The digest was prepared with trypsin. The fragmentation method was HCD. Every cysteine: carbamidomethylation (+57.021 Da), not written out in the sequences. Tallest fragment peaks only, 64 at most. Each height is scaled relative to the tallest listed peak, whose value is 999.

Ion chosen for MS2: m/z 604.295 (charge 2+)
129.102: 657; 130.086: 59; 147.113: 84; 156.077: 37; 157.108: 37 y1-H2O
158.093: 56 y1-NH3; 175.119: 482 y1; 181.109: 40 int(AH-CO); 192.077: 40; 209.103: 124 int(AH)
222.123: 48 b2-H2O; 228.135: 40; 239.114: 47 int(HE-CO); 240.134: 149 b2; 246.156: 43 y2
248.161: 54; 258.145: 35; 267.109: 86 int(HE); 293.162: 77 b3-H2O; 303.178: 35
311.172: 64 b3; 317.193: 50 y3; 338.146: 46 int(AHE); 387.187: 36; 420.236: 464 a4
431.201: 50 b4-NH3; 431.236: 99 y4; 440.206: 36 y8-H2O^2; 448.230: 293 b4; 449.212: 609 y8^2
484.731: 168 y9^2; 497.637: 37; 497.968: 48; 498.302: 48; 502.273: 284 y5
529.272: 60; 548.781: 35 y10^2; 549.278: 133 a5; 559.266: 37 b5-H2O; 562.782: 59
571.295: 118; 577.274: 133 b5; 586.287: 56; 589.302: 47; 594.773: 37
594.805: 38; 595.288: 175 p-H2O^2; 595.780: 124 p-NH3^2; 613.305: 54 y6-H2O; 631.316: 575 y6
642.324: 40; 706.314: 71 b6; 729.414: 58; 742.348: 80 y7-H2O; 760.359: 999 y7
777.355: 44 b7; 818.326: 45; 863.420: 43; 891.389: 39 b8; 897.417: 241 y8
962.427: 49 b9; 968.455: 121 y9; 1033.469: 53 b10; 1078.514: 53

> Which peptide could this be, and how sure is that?
#1 (pyro)-QKAHEEANAAR	near certain, 99%

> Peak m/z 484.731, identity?
At m/z 484.731: y9^2, corresponding to the last 9 residues (AHEEANAAR), charge 2+.